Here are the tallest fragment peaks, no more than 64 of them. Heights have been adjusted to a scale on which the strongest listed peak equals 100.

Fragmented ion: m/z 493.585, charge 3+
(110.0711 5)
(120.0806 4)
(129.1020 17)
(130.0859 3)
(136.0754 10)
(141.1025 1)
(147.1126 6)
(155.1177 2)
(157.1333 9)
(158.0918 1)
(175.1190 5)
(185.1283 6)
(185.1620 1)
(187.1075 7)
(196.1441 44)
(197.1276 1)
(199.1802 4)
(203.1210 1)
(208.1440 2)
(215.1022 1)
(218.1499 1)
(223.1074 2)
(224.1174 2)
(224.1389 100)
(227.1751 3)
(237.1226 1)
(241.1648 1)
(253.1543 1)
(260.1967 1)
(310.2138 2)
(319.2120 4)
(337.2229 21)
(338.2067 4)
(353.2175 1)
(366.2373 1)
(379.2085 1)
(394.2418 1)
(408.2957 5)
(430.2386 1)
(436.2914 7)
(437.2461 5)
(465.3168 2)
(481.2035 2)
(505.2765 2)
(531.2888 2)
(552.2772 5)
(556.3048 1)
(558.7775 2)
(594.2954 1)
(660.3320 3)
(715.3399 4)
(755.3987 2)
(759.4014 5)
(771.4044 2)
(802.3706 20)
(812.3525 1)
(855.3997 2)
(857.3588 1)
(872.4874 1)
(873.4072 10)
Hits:
* YKAPTDHC(+57.02)FVLK	0.90
Modifications: carbamidomethylation on C8
Bond coverage: 4 of 11
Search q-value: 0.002
Protein's organism: Mus musculus
Measured neutral mass: 1477.733 Da
Explained peaks:
immonium H	110.0711
immonium F	120.0806
y1-H2O	129.1020
y1-NH3	130.0859
immonium Y	136.0754
y1	147.1126
y2	260.1967
y9^2	558.7775
y10^2	594.2954

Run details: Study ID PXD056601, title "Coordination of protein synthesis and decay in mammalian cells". Biological source: Mus musculus. FASP digestion (TCEP reduction, iodoacetamide alkylation, trypsin/LysC), C18 StageTip desalting; nanoLC on 50 cm C18 column, 150 min gradient, Orbitrap Exploris 480, data-dependent HCD acquisition, label-free quantification. enzyme=trypsin. Which instrument and fragmentation? Orbitrap Exploris 480 and HCD.